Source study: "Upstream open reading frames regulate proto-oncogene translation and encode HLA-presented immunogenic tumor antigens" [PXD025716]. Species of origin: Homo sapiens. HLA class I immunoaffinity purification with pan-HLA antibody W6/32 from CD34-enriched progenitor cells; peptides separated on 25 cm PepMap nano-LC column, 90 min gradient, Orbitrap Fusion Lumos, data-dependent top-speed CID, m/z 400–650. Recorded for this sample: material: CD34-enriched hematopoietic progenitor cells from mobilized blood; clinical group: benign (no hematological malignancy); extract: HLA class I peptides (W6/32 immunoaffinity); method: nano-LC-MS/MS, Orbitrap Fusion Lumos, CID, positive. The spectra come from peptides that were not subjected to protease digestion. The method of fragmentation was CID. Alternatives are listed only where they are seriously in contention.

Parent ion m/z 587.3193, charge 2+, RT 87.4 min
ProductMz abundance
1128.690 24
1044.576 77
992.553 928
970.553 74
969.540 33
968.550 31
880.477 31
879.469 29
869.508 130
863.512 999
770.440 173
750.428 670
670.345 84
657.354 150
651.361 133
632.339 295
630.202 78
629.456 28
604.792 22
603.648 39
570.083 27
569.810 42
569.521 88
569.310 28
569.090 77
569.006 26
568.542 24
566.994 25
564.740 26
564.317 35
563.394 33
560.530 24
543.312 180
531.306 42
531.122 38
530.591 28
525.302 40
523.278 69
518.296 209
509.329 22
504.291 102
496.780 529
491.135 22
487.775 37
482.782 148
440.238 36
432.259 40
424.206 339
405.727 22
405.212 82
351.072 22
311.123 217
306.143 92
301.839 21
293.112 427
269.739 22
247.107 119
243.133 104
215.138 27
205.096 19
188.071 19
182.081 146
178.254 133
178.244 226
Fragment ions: 182.08 is y1; 311.12 is y2; 424.21 is y3; 523.28 is y4; 670.35 is y5; 504.29 is b4; 651.36 is b5; 750.43 is b6; 863.51 is b7; 432.26 is b7^2+; 992.55 is b8; 496.78 is b8^2+; 293.11 is y2-H2O; 487.78 is b8-H2O^2+; 215.14 is internal IE-CO; 243.13 is internal IE
Suggested sequence: SRLFFVIEY, 99%
Modified residues: none
Chemical formula: C58H84N12O14
Calculated monoisotopic mass: 1172.6230 Da
Error: +0.9 ppm
Species: Homo sapiens
Precursor neutral mass: 1172.624 Da